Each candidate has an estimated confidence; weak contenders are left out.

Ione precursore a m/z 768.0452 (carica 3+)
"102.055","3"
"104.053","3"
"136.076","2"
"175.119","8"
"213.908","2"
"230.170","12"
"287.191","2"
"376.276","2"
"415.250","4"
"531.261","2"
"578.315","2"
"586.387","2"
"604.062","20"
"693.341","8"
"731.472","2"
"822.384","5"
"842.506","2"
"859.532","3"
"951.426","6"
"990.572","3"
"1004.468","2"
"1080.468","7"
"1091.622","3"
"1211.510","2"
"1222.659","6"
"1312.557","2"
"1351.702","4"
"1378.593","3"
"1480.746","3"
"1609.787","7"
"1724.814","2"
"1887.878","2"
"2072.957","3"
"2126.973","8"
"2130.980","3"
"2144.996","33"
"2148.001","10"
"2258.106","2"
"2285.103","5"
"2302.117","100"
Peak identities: y1 +R = 175.12, y4 +QAK[TMT6plex] = 731.47, y5 +Q = 859.53, y6 +M = 990.57, y7 +T = 1091.62, y8 +M = 1222.66, y9 +E = 1351.70, y10 +E = 1480.75, y11 +E = 1609.79, y12 +D = 1724.81, y13 +Y = 1887.88, b1 +[TMT6plex]-G = 287.19, b2 +Q = 415.25, b3 +Y = 578.32, b4 +D = 693.34, b5 +E = 822.38, b6 +E = 951.43, b7 +E = 1080.47, b8 +M = 1211.51, b9 +T = 1312.56, y3-NH3 = 586.39, y5-NH3 = 842.51, parent = 2302.12, imm(E) = 102.06, imm(M) = 104.05, imm(Y) = 136.08, intact tag = 230.17
Proposed peptide: [TMT6plex]-GQYDEEEMTMQQAK[TMT6plex]R [99%]
Elemental formula: C90[13C]8H158N24[15N]2O33S2
Error: +0.1 ppm
Bond coverage: 12 of 14
Source protein: Desmoglein-3 (DSG3, P32926)
Location: 31-45

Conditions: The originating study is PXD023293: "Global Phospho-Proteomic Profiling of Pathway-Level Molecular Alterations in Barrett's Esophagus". The sample originates from Homo sapiens. Pilot study mapping proteome and phosphoproteome changes in Barrett's esophagus lesions versus paired adjacent normal squamous tissue and biopsies from non-Barrett's patients. Two cohorts of ten biopsies each (discovery, deeply fractionated; validation, shallow) were TMT-multiplexed, with phosphopeptide enrichment. Sample conditions: material: esophageal biopsy; multiplexed: Barrett's esophagus, paired adjacent normal and non-Barrett's control biopsies. Proteolysis: trypsin. Instrument for these spectra: Q Exactive HF-X. The software merged each recognised isotope cluster into one peak at charge 1.